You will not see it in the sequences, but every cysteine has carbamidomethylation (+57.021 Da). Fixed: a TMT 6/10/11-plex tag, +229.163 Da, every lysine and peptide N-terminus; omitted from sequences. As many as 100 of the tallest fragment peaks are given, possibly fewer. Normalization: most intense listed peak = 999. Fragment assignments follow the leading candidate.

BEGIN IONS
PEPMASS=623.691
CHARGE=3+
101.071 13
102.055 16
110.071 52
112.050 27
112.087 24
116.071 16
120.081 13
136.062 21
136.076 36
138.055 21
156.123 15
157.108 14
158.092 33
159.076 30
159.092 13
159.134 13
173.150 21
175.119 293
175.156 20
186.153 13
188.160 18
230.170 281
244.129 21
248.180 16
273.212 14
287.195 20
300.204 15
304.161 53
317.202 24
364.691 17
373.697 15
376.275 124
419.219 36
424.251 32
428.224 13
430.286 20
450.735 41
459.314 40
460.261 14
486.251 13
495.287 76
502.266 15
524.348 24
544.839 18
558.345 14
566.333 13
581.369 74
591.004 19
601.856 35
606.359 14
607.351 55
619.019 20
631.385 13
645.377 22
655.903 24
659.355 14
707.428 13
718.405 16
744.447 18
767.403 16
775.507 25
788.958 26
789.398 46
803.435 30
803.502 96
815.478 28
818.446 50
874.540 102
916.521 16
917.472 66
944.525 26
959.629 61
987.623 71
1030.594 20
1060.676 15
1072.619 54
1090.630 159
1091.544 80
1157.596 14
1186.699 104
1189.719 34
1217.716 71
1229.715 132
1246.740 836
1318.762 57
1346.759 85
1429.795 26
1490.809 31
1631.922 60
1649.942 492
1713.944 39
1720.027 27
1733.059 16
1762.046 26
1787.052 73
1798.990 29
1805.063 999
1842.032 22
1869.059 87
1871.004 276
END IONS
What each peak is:
mz,ion
376.275,y_1
317.202,b_1
803.502,b_3
874.540,b_4
987.623,b_5
544.839,b_6++
1217.716,b_7
1346.759,b_8
459.314,y_2-CH4SO
818.446,y_5-CH4SO
1429.795,b_9-CH4SO
775.507,a_3
959.629,a_5
1189.719,a_7
1318.762,a_8
1869.059,precursor
102.055,imm. E
230.170,intact tag
ID: SKEALTEEM[Oxidation]K [90%]
Monoisotopic mass: 1868.0534 Da; Protein match: Protein phosphatase 1 regulatory subunit 21 (PPP1R21, Q6ZMI0); Measured neutral mass: 1868.051 Da; Order not shown by the fragments: K2-E3

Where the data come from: In terms of species, the sample is from Homo sapiens. Experimental condition: material: esophageal biopsy; multiplexed: Barrett's esophagus, paired adjacent normal and non-Barrett's control biopsies. Enzyme used for proteolysis: trypsin. The measurements were made on Q Exactive HF-X. Note that fragments of known charge are reported as if singly charged.